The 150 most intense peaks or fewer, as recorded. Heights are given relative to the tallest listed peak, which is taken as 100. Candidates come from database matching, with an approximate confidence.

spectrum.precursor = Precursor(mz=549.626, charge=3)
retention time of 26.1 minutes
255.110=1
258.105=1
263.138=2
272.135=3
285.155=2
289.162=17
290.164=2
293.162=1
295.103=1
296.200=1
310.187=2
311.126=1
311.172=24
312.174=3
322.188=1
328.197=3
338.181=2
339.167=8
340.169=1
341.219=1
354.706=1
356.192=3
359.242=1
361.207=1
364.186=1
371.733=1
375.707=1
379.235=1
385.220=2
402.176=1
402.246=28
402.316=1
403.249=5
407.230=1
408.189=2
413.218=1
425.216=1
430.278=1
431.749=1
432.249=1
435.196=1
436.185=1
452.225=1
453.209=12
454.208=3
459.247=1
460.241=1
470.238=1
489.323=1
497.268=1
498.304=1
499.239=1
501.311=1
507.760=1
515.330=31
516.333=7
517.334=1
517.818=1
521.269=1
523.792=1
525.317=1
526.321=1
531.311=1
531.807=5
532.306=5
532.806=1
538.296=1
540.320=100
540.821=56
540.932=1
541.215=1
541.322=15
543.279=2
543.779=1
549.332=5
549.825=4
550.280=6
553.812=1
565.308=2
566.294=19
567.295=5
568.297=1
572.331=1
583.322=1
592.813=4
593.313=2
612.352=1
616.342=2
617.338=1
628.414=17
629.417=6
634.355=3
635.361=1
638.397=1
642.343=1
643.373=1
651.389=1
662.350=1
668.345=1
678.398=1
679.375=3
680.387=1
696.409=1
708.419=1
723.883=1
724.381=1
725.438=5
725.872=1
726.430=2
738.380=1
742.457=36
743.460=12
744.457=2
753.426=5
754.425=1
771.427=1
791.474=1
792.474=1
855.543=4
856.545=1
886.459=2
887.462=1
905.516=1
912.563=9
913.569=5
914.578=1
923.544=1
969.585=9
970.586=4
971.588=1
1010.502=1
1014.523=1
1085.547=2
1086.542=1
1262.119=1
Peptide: SLYVVAQDQALHFR (90%)
Explained intensity: 4% | Bond coverage: 11 of 13 | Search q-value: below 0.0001 | Protein: Arginine--tRNA ligase (argS, Q1D785) | Position in protein: 329-342 | Order not shown by the fragments: S1-L2, F13-R14
Assignments: y2 (322.188), y3 (459.247), y4 (572.331), y5 (643.373), y6 (771.427), y7 (886.459), y8 (1014.523), y8^2 (507.760), y9 (1085.547), y9^2 (543.279), y10^2 (592.813), y11^2 (642.343), y12^2 (723.883), b3 (364.186), y8-NH3^2 (499.239), y9^2 13C (543.779), y10^2 13C (593.313), y12^2 13C (724.381), y7 13C (887.462), y9 13C (1086.542)
Probably mixed in: RLAVGDHLMLGGDNMDAALAR (4+), giving y3 (359.242), y4 (430.278), b6 (612.352), y6 (616.342)

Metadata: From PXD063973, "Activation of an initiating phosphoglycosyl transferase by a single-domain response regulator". Source organism: Myxococcus xanthus DK 1622. Sample conditions: strain: DK1622 background; material: cells. For digestion, trypsin was used. Mass spectrometer: Orbitrap Exploris 480. Fragmentation method: HCD.